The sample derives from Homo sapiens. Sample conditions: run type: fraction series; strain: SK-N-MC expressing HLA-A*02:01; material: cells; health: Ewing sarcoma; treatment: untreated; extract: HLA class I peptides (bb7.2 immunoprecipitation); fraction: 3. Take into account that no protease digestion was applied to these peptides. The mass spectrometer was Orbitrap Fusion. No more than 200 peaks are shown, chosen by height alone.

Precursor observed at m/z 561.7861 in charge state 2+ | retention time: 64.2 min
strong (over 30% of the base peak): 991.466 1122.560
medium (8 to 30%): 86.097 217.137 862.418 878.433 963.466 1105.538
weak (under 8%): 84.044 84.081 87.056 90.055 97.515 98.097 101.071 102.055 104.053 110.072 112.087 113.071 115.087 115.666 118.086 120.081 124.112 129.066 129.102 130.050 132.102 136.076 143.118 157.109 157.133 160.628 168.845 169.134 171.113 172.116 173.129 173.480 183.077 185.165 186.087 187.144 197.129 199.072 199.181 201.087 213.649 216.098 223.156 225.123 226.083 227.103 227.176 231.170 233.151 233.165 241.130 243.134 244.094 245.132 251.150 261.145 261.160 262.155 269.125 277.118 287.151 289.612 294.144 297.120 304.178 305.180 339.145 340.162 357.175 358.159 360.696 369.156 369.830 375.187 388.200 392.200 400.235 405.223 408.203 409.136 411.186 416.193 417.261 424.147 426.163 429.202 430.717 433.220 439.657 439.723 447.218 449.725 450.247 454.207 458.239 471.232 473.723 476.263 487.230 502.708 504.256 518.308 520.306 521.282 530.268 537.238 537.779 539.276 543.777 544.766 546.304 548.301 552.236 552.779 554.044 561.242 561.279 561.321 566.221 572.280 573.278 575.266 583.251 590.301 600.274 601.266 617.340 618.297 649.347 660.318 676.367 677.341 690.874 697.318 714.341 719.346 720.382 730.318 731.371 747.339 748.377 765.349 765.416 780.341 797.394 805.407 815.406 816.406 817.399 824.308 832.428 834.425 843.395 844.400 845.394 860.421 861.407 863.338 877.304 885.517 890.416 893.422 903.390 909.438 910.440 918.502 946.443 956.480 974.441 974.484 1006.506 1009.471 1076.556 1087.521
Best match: MLFREANEL (near certain)
Molecular formula: C49H79N13O15S
Calculated mass: 1121.5539 Da
Error: +3.3 ppm
Bond coverage: 7 of 8
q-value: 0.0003
Source protein: Spectrin alpha chain, non-erythrocytic 1 (SPTAN1, Q13813)
Position in protein: 1095-1103
Measured neutral mass: 1121.558 Da
Order not fixed by the main ion series: M1-L2
Peak labels: y(1)+ = 132.102 | y(2)+ = 261.145 | y(3)+ = 375.187 | y(5)+ = 575.266 | y(6)+ = 731.371 | y(7)+ = 878.433 | y(7)++ = 439.723 | b(2)+ = 245.132 | b(3)+ = 392.200 | b(4)+ = 548.301 | b(5)+ = 677.341 | b(6)+ = 748.377 | b(7)+ = 862.418 | b(8)+ = 991.466 | y(2)-H2O+ = 243.134 | y(3)-H2O+ = 357.175 | y(3)-NH3+ = 358.159 | y(4)-NH3+ = 429.202 | y(6)-NH3+ = 714.341 | y(7)-H2O+ = 860.421 | y(7)-NH3+ = 861.407 | y(7)-H2O++ = 430.717 | y(8)-NH3+ = 974.484 | b(5)-NH3+ = 660.318 | b(7)-NH3+ = 845.394 | b(8)-NH3+ = 974.441 | b(8)-H2O++ = 487.230 | a(2)+ = 217.137 | a(4)+ = 520.306 | a(5)+ = 649.347 | a(6)+ = 720.382 | a(7)+ = 834.425 | a(8)+ = 963.466 | prec-H2O++ = 552.779 | prec+ = 1122.560 | int EA-H2O = 183.077 | int AN = 186.087 | int EA = 201.087 | int NE-CO = 216.098 | int NE-H2O = 226.083 | int LF-CO = 233.165 | int NE = 244.094 | int LF = 261.160 | int FR = 304.178 | int LFR = 417.261 | int FRE = 433.220 | int REAN = 471.232 | int FREA = 504.256 | int LFRE = 546.304 | imm E-H2O = 84.044 | imm L/I = 86.097 | imm N = 87.056 | imm E = 102.055 | imm M = 104.053 | imm R-NH3 = 112.087 | imm F = 120.081 | int FR isotope = 305.180